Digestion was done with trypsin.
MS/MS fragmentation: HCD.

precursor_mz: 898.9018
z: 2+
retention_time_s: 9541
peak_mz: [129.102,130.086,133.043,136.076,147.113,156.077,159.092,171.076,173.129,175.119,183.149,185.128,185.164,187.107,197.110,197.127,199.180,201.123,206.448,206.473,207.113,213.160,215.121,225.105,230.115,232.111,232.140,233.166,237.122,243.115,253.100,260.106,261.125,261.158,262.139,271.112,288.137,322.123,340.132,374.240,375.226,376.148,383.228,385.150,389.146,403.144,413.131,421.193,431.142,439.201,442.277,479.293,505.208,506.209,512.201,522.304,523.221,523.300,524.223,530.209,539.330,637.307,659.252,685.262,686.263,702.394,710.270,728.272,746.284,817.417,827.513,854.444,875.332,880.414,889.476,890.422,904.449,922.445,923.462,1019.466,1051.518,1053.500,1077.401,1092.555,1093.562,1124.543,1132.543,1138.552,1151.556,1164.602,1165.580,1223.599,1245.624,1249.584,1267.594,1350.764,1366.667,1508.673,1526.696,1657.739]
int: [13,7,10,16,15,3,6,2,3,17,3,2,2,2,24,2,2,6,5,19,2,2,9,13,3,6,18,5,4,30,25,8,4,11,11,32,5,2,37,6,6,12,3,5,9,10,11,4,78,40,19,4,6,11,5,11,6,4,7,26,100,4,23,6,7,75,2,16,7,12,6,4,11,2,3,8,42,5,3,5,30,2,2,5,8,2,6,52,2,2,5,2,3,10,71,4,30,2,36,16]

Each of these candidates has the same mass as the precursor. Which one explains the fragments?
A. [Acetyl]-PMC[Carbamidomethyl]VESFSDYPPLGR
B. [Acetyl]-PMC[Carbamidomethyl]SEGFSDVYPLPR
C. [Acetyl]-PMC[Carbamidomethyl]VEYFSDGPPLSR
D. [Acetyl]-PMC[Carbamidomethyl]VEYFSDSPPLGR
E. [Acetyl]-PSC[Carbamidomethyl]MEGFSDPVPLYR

A = [Acetyl]-PMC[Carbamidomethyl]VESFSDYPPLGR. Matched fragment ions of the b and y series: 18 for A, 7 for B, 10 for C, 13 for D and 3 for E.

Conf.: 0.99
Fragment ions: 539.330 (y5) | 431.142 (b3) | 702.394 (y6) | 1267.594 (y11) | 1138.552 (y10) | 904.449 (y8) | 1526.696 (y13) | 271.112 (b2) | 243.115 (a2) | 1051.518 (y9) | 1366.667 (y12) | 530.209 (b4) | 253.100 (b2-H2O) | 659.252 (b5) | 442.277 (y4) | 232.140 (y2) | 175.119 (y1) | 728.272 (b6-H2O) | 1657.739 (y14) | 136.076 (imm(Y)) | 817.417 (y7) | 376.148 (DYP internal) | 522.304 (y5-NH3) | 413.131 (b3-H2O) | 403.144 (a3) | 1249.584 (y11-H2O) | 133.043 (imm(C(cam))) | 389.146 (C[Carbamidomethyl]VE internal) | 260.106 (C[Carbamidomethyl]V internal) | 746.284 (b6) | 232.111 (C[Carbamidomethyl]V-CO internal) | 512.201 (b4-H2O) | 261.125 (YP internal) | 1508.673 (y13-H2O) | 1077.401 (b9-H2O)